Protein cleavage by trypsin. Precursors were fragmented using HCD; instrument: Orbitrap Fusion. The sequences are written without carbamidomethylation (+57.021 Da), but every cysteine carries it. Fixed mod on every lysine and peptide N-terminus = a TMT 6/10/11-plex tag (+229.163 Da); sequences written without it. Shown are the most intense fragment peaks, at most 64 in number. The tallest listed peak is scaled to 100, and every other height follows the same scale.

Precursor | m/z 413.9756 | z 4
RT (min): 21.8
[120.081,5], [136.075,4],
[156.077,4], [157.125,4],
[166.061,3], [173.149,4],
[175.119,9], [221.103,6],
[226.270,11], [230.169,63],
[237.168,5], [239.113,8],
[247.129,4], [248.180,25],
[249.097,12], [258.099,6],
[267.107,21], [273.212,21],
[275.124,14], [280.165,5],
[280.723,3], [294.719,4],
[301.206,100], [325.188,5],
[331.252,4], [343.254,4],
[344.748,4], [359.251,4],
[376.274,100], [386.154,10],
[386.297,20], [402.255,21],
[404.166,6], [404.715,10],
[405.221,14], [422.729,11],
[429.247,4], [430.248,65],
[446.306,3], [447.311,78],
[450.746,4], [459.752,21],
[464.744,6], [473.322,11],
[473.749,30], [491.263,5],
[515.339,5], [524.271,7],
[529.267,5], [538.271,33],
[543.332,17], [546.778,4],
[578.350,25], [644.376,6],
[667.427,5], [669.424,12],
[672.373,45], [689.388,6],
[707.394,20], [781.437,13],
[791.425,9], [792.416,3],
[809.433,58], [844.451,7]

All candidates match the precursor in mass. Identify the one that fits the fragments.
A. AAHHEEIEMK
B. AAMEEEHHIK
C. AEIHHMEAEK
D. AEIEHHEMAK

Option D. Count of matched b and y ions: 2 for A, 2 for B, 4 for C and 15 for D.

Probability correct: 99%
Annotation: y1 at 376.27, y2 at 447.31, y3 at 578.35, y4 at 707.39, y5 at 844.45, y5^2 at 422.73, y6^2 at 491.26, b1 at 301.21, b2 at 430.25, b3 at 543.33, b4 at 672.37, b5 at 809.43, b5^2 at 405.22, b6^2 at 473.75, b7^2 at 538.27, y1-NH3 at 359.25, y4-H2O at 689.39, y7-H2O^2 at 546.78, b5-H2O at 791.43, b6-H2O^2 at 464.74, b7-H2O^2 at 529.27, a1 at 273.21, a2 at 402.26, a3 at 515.34, a4 at 644.38, a5 at 781.44, int. EH-CO at 239.11, int. HH-CO at 247.13, int. EH-H2O at 249.10, int. EH at 267.11, int. HH at 275.12, int. EHH-H2O at 386.15, int. EHH at 404.17, cleaved tag at 230.17